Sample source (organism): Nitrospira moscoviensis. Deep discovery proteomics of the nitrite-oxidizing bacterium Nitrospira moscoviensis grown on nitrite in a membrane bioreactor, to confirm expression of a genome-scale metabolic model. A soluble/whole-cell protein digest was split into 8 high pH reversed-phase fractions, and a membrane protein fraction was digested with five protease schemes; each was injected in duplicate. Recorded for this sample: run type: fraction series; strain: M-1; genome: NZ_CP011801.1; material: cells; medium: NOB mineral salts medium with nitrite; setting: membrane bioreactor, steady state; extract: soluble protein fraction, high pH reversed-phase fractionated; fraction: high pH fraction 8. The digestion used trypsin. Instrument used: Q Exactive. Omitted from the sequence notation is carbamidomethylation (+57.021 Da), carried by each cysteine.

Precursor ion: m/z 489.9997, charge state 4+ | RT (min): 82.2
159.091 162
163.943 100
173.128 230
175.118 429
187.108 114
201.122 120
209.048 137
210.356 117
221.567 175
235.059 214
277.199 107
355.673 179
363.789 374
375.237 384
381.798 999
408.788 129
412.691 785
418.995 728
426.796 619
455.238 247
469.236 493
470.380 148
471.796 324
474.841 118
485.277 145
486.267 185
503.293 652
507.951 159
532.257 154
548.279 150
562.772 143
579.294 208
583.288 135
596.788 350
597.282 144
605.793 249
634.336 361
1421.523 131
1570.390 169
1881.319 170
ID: RPDGFHNLWSLMQTVR 99%
Mods: none; Calculated monoisotopic mass: 1955.9788 Da; Mass error: -4.7 ppm; Explained intensity: 45%; Backbone bonds with an ion: 8 of 15; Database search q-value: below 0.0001; Species: Nitrospira moscoviensis; Order not shown by the fragments: R1-H6, W9-S10, T14-V15
Matched peaks: 159.09 (W immonium), 173.13 (int SL-CO), 175.12 (y1), 201.12 (int SL), 355.67 (b6(2+)), 375.24 (y3), 412.69 (b7(2+)), 469.24 (b8(2+)), 485.28 (y4-H2O), 486.27 (y4-NH3), 503.29 (y4), 596.79 (b10-H2O(2+)), 597.28 (b10-NH3(2+)), 605.79 (b10(2+)), 634.34 (y5)